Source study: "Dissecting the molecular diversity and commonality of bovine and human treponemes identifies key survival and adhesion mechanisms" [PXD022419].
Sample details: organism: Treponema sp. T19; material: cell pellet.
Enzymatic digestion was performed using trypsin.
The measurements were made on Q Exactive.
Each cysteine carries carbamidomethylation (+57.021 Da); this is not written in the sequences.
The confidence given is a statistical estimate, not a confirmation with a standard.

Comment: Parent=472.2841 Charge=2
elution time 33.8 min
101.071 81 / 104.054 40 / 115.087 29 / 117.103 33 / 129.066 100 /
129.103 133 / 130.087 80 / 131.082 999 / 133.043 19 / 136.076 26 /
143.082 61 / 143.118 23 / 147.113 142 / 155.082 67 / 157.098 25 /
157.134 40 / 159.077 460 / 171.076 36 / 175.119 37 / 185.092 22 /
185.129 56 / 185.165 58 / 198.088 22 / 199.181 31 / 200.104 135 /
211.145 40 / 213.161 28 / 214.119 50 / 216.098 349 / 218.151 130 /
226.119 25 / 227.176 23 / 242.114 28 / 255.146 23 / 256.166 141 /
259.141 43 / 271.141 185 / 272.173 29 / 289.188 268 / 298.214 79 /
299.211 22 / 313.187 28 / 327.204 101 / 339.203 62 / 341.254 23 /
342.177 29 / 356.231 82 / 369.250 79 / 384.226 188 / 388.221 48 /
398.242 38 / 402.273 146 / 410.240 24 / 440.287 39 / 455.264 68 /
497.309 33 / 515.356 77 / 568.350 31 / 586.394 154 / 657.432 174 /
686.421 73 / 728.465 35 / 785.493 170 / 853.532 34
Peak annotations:
147.113 → y1
218.151 → y2
289.188 → y3
402.273 → y4
515.356 → y5
586.394 → y6
657.432 → y7
728.465 → y8
785.493 → y9
159.077 → b2
216.098 → b3
129.103 → y1-H2O
130.087 → y1-NH3
198.088 → b3-H2O
131.082 → a2
101.071 → int(AG-CO)
115.087 → int(AA-CO)
129.066 → int(AG)
143.082 → int(AA)
157.134 → int(AL-CO)
185.129 → int(AL)
199.181 → int(LI-CO)
200.104 → int(AGA)
214.119 → int(AAA)
227.176 → int(LI)
256.166 → int(AAL)
271.141 → int(AGAA)
298.214 → int(ALI)
327.204 → int(AAAL)
369.250 → int(AALI)
Best candidate: SAGAAALIAAK (prob. 0.99)
PTMs: none
Theoretical neutral mass: 942.5498 Da
Error: +4.0 ppm
Matched intensity: 76%
Cleavages seen: 9 of 10
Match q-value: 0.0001
Protein match: Large ribosomal subunit protein uL2 (rplB, A0AA87NP29)
Measured neutral mass: 942.554 Da
Residues the ladder does not order: S1-A2